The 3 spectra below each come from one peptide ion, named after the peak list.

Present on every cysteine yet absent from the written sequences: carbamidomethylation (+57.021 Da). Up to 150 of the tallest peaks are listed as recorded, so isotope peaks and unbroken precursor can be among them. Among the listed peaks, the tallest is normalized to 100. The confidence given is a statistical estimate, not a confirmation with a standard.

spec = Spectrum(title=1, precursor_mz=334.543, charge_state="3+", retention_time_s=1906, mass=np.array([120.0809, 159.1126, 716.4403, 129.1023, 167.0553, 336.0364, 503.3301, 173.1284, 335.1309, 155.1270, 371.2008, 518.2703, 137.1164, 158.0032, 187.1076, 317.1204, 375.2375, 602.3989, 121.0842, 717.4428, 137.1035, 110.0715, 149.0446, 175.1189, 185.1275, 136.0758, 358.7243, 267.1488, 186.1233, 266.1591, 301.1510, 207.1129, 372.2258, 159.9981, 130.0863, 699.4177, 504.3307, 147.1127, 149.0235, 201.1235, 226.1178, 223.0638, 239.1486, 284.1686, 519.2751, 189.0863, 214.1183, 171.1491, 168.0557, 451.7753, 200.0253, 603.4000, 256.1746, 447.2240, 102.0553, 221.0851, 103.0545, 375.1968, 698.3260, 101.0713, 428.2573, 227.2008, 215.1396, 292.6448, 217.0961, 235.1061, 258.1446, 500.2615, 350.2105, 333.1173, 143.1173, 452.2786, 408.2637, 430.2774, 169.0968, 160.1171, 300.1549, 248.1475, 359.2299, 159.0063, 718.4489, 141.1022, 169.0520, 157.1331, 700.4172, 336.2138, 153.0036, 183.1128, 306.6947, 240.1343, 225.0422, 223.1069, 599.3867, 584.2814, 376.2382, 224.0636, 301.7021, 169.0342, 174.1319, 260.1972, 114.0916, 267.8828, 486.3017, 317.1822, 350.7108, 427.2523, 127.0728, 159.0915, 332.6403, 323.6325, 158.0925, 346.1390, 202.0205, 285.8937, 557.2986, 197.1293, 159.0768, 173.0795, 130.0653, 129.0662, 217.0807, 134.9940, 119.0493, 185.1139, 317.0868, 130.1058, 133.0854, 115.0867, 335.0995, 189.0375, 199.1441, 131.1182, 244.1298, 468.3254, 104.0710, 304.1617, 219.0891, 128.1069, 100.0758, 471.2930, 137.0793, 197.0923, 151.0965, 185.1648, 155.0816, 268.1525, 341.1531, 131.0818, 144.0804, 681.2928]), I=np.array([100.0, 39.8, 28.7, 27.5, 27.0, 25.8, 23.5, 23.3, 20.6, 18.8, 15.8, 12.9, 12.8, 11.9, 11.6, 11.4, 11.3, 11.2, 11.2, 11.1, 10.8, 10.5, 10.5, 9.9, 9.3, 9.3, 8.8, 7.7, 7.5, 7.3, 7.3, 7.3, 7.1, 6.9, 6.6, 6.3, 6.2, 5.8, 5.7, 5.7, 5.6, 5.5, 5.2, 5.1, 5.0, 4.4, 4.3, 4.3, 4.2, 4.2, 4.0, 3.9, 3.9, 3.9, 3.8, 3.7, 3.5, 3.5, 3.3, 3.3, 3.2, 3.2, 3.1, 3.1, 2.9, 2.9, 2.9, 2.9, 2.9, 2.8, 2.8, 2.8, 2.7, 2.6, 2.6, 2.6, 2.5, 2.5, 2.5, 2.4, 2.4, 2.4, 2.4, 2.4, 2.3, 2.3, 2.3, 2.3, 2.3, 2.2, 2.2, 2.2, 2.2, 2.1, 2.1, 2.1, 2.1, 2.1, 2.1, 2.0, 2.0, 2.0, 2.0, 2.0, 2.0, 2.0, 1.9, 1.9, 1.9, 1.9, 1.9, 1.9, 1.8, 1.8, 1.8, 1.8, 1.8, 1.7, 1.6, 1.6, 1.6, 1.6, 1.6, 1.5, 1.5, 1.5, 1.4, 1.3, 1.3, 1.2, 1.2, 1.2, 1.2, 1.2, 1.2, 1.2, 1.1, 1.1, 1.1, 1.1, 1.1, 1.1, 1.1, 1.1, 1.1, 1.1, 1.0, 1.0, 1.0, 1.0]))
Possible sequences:
1) VSVNVKTVR 0.99
Bond coverage: 7 of 8 | Protein match: Caveolae-associated protein 1 (CAVIN1, Q6NZI2) | Precursor neutral mass: 1000.607 Da
Labelled peaks: 159.1126: a2; 716.4403: y6; 503.3301: y4; 187.1076: b2; 375.2375: y3; 602.3989: y5; 717.4428: y6 13C; 175.1189: y1; 358.7243: y6²⁺; 301.1510: internal-SVN; 699.4177: y6-NH3; 504.3307: y4 13C; 451.7753: y8²⁺; 603.4000: y5 13C; 256.1746: y2-H2O; 350.2105: y6-NH3²⁺; 452.2786: y8²⁺ 13C; 169.0968: b2-H2O; 160.1171: a2 13C; 718.4489: y6 13C2; 700.4172: y6-NH3 13C; 376.2382: y3 13C; 301.7021: y5²⁺; 486.3017: y4-NH3; 350.7108: y6-NH3²⁺ 13C; 158.0925: y1-NH3

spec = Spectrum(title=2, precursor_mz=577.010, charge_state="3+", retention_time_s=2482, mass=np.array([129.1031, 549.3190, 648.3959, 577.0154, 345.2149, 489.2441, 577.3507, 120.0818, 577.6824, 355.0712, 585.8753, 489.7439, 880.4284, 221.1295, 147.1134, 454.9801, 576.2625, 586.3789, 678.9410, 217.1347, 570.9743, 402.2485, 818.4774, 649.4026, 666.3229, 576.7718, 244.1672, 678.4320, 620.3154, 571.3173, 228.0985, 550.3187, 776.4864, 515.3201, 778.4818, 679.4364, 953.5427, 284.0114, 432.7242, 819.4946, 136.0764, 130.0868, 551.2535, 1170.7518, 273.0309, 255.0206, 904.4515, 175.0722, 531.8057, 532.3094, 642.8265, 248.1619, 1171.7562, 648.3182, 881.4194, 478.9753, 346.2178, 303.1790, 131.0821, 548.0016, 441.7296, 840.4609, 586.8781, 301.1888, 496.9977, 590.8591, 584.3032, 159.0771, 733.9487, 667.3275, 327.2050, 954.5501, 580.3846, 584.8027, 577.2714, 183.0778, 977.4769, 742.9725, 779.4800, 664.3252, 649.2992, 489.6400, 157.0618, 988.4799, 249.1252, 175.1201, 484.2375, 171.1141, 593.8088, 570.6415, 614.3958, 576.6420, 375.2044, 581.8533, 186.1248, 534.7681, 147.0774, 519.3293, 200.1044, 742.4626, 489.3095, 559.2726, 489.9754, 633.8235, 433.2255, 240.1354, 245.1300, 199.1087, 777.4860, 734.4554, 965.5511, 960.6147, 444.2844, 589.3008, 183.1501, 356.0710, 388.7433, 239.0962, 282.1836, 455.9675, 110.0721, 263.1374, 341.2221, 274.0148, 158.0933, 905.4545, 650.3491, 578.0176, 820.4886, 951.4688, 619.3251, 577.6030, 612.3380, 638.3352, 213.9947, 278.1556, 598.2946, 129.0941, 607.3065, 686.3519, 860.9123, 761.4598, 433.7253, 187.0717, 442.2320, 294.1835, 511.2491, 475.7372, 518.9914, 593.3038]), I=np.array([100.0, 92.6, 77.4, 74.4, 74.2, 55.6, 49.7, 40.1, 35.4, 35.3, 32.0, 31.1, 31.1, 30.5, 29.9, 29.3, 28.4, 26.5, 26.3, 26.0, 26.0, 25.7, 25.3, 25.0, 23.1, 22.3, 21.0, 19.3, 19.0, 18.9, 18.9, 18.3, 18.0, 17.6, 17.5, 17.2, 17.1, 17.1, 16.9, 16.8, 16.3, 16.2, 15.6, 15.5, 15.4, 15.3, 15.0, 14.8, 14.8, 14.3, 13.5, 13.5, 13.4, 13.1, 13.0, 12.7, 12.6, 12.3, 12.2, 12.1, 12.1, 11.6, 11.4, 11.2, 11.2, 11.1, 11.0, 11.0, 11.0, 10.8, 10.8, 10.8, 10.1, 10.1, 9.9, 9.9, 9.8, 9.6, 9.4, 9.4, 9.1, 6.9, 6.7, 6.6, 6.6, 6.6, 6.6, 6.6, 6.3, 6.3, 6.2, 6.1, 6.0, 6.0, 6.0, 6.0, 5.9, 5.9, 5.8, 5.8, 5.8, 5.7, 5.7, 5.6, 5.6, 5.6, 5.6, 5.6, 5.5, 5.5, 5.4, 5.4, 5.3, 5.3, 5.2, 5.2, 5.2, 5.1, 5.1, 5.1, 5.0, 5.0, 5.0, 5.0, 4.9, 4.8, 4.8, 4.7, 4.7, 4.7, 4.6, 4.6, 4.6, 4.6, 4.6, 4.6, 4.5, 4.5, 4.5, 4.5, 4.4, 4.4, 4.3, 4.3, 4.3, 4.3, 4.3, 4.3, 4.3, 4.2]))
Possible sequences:
1) SSAQGKPLALKVFVAGR 0.99
Bond coverage: 11 of 16 | Protein match: Ran GTPase-activating protein 1 (RANGAP1, P46060) | Precursor neutral mass: 1728.008 Da
Labelled peaks: 549.3190: y5; 577.0154: precursor³⁺; 577.3507: precursor³⁺ 13C; 120.0818: Imm-F; 577.6824: precursor³⁺ 13C2; 585.8753: y11²⁺; 586.3789: y11²⁺ 13C; 402.2485: y4; 678.4320: y13²⁺; 228.0985: b3-H2O; 550.3187: y5 13C; 776.4864: y7; 953.5427: b10; 1170.7518: y11; 175.0722: b2; 1171.7562: y11 13C; 303.1790: y3; 548.0016: y16³⁺; 840.4609: b9; 586.8781: y11²⁺ 13C2; 590.8591: b12²⁺; 733.9487: y14-NH3²⁺; 954.5501: b10 13C; 157.0618: b2-H2O; 175.1201: y1; 375.2044: internal-FVAG; 581.8533: b12-H2O²⁺; 147.0774: a2; 519.3293: y15³⁺ 13C; 742.4626: y14²⁺; 777.4860: y7 13C; 734.4554: y14-NH3²⁺ 13C; 388.7433: y7²⁺; 282.1836: internal-PLA; 158.0933: y1-NH3; 578.0176: precursor³⁺ 13C3; 638.3352: b7-H2O; 518.9914: y15³⁺

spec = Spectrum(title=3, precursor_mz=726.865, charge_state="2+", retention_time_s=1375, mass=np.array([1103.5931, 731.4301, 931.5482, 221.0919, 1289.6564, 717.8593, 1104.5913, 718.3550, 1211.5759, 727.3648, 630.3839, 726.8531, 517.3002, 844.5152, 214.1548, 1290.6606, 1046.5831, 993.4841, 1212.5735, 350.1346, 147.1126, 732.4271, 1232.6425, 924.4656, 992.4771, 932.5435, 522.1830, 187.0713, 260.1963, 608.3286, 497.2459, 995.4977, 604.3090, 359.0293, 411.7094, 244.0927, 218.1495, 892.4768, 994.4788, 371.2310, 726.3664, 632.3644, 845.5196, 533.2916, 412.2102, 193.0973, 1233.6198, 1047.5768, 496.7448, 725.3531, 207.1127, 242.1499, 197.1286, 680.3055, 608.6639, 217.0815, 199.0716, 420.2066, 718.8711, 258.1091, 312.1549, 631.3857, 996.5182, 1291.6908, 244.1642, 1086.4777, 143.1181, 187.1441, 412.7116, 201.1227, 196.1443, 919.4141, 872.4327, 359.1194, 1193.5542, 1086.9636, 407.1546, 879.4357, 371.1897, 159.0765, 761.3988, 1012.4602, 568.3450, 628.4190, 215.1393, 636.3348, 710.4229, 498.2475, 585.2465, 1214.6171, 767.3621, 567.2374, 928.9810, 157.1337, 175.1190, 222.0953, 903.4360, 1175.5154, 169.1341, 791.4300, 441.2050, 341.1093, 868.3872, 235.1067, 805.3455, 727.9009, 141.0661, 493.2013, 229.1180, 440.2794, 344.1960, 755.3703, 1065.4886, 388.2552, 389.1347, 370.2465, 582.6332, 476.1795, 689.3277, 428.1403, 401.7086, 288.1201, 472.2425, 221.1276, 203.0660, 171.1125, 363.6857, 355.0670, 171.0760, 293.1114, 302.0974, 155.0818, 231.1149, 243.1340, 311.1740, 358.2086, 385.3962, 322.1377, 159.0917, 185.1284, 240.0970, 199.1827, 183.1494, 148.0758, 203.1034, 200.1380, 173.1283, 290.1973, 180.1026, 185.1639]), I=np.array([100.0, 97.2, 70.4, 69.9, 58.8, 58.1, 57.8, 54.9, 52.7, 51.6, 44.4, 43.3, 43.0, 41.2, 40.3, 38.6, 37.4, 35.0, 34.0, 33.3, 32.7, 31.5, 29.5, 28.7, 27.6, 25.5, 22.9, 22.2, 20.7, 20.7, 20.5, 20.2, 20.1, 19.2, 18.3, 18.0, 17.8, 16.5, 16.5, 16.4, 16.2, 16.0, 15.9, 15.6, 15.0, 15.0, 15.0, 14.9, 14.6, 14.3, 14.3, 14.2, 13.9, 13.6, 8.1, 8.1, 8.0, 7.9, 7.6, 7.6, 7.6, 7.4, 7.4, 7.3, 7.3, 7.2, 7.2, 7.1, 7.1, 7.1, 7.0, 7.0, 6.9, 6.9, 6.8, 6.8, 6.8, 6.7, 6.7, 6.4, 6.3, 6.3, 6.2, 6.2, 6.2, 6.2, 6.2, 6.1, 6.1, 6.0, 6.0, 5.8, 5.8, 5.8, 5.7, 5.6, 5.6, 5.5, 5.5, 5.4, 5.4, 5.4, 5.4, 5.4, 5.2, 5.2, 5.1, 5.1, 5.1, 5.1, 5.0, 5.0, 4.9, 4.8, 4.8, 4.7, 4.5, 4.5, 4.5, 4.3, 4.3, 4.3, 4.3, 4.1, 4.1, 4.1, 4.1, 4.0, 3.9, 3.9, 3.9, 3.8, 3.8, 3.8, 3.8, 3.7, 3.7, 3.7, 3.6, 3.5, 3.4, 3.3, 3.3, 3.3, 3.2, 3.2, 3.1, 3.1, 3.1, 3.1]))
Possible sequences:
1) YGEGDSLTLQ(+0.98)QLK 0.98
Bond coverage: 12 of 12 | Protein match: Metal cation symporter ZIP14 (SLC39A14, Q15043) | Precursor neutral mass: 1451.715 Da
Labelled peaks: 1103.5931: y10; 731.4301: y6; 931.5482: y8; 221.0919: b2; 1289.6564: y12; 717.8593: precursor-H2O²⁺; 1104.5913: y10 13C; 718.3550: precursor-H2O²⁺ 13C; 630.3839: y5; 517.3002: y4; 844.5152: y7; 214.1548: internal-QL-CO; 1290.6606: y12 13C; 1046.5831: y9; 350.1346: b3; 147.1126: y1; 732.4271: y6 13C; 1232.6425: y11; 932.5435: y8 13C; 522.1830: b5; 187.0713: internal-GE; 260.1963: y2; 244.0927: internal-GEG; 371.2310: y3-NH3; 845.5196: y7 13C; 193.0973: a2; 242.1499: internal-QL; 197.1286: internal-LT-H2O; 258.1091: internal-Q(+0.98)Q; 631.3857: y5 13C; 187.1441: internal-LT-CO; 201.1227: internal-SL; 359.1194: internal-GEGD; 407.1546: b4; 371.1897: internal-LQ(+0.98)Q; 159.0765: internal-GE-CO; 215.1393: internal-LT; 636.3348: y12-H2O²⁺; 1214.6171: y11-H2O; 222.0953: b2 13C; 1175.5154: b11-H2O; 805.3455: b8-H2O; 388.2552: y3; 370.2465: y3-H2O; 472.2425: internal-TLQ(+0.98)Q; 203.0660: internal-DS; 302.0974: internal-EGD; 243.1340: internal-LQ(+0.98); 322.1377: a3; 173.1283: internal-SL-CO

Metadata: The sample was obtained from Homo sapiens. Protein cleavage by trypsin. Ion dissociation was performed by HCD.